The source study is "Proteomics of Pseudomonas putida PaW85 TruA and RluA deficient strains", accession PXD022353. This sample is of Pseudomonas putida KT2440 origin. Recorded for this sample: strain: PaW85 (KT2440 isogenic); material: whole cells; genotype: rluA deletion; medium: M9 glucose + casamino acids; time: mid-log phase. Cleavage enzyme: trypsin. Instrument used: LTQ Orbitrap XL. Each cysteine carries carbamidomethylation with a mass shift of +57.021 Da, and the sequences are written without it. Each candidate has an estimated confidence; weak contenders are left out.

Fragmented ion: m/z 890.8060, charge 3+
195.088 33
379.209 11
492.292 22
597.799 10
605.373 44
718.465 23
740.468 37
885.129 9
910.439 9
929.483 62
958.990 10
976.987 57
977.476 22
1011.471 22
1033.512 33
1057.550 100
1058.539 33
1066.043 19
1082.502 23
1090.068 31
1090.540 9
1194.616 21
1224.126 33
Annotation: 195.088 [b2], 379.209 [b4], 492.292 [b5], 597.799 [y11(2+)], 605.373 [b6], 718.465 [b7], 885.129 [precursor-NH3(3+)], 929.483 [y8], 976.987 [y19(2+)], 1033.512 [y20(2+)], 1057.550 [y10], 1090.068 [y21(2+)], 1194.616 [y11]
Best match: HGLALLLGSTAN[Deamidated]DVLHGAPCDVLAVR
Reliability: moderate, 80%